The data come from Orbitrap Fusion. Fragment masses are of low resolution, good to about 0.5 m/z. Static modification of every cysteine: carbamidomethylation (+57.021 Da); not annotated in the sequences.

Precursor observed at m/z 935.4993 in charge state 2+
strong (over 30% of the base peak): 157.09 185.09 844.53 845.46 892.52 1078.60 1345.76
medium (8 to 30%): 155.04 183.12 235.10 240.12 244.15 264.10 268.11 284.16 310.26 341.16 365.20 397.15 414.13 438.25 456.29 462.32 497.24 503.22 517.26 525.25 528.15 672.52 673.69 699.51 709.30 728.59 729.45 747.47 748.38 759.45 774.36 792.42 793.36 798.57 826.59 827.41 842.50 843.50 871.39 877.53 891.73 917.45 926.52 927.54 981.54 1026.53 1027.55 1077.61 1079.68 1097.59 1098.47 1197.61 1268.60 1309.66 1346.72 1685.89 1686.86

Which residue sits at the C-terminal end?
That is lysine (K).

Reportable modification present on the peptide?
Yes, list a heavy SILAC label on K18.

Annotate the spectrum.
155.04 y1 +K[Label:13C(6)15N(2)], 268.11 y2 +I, 365.20 y3 +P, 747.47 y7, 844.53 y8 +P, 981.54 y9 +H, 1078.60 y10 +P, 1345.76 y13 +PAV, 1685.89 y16 +PDQ, 843.50 y16²⁺, 185.09 b2 +SP, 397.15 b4 +PD, 525.25 b5 +Q, 792.42 b8 +PAV, 1026.53 b10 +PH, 826.59 y8-H2O, 728.59 y14-H2O²⁺, 264.10 b3-H2O, 774.36 b8-H2O, 871.39 b9-H2O, 157.09 a2, 497.24 a5, 926.52 prec-H2O²⁺, 748.38 y7+i, 793.36 b8+i, 845.46 y8+i, 1027.55 b10+i, 1079.68 y10+i, 1346.72 y13+i, 1686.86 y16+i

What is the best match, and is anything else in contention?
{"SPPDQPAVPHPPPSTPIK[Label:13C(6)15N(2)]": 0.99}